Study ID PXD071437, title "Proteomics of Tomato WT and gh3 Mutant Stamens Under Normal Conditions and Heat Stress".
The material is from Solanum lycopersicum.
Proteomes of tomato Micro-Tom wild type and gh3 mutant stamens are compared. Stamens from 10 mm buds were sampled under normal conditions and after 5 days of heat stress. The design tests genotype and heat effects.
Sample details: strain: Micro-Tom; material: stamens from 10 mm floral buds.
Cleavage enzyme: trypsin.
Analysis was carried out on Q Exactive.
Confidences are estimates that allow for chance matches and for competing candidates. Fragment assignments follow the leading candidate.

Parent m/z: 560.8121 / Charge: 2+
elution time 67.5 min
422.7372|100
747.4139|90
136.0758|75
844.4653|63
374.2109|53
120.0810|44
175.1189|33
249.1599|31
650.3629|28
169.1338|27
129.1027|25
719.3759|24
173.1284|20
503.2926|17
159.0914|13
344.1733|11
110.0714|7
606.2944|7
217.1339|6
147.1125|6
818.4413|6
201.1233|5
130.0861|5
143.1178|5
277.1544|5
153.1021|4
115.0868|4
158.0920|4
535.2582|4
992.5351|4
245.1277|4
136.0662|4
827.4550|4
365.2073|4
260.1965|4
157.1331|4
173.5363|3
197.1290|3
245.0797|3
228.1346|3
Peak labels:
120.0810: F immonium
136.0758: Y immonium
158.0920: y1-NH3
175.1189: y1
217.1339: int(PF-CO)
228.1346: int(NI)
245.1277: int(PF)
249.1599: a2
277.1544: b2
365.2073: y6-H2O(2+)
374.2109: b3
422.7372: y7(2+)
503.2926: y4
650.3629: y5
719.3759: b6
747.4139: y6
844.4653: y7
Best candidate: IYPPFTNIR
P(correct): 0.99
Elemental formula: C54H81N13O13 | Matched intensity: 76% | Bonds covered: 6 of 8 | Observed mass: 1119.610 Da | Order not shown by the fragments: I1-Y2, N7-I8